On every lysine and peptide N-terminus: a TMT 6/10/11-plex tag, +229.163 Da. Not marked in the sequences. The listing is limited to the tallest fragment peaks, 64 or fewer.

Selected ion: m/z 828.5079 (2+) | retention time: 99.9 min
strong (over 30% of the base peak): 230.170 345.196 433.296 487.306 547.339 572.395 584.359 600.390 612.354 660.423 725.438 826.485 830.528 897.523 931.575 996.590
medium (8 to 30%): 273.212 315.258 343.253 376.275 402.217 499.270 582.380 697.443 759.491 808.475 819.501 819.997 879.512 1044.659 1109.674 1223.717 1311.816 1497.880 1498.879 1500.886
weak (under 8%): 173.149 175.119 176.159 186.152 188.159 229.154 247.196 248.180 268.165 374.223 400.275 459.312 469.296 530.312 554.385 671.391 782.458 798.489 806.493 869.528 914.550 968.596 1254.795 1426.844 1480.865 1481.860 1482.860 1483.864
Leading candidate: DGPLLTAVINGK [very high, 99%]
PTMs: only the fixed ones
Mass error: -0.7 ppm
Intensity explained: 71%
Bond coverage: 11 of 11
Protein match: Stretchin-Mlck, isoform U (Strn-Mlck, A0A0B4KG35)
Species: Drosophila melanogaster
Neutral mass: 1655.001 Da
Peak labels: [(376.275, "y1"), (433.296, "y2"), (547.339, "y3"), (660.423, "y4"), (759.491, "y5"), (830.528, "y6"), (931.575, "y7"), (1044.659, "y8"), (1254.795, "y10"), (1311.816, "y11"), (345.196, "b1"), (402.217, "b2"), (499.270, "b3"), (612.354, "b4"), (725.438, "b5"), (826.485, "b6"), (897.523, "b7"), (996.590, "b8"), (1109.674, "b9"), (1223.717, "b10"), (530.312, "y3-NH3"), (914.550, "y7-NH3"), (808.475, "b6-H2O"), (879.512, "b7-H2O"), (374.223, "a2"), (584.359, "a4"), (697.443, "a5"), (798.489, "a6"), (869.528, "a7"), (968.596, "a8"), (819.501, "prec-H2O++"), (819.997, "prec-NH3++"), (268.165, "GPL internal"), (230.170, "intact tag")]

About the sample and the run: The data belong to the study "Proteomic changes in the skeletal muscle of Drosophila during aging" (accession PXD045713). Species sampled: Drosophila melanogaster. Sample conditions: run type: fraction series; strain: w1118; material: thorax (skeletal muscle), male; mixed conditions: age 1 week and 8 weeks; fraction: 1. Protein cleavage by trypsin. Instrument: Orbitrap Fusion, HCD.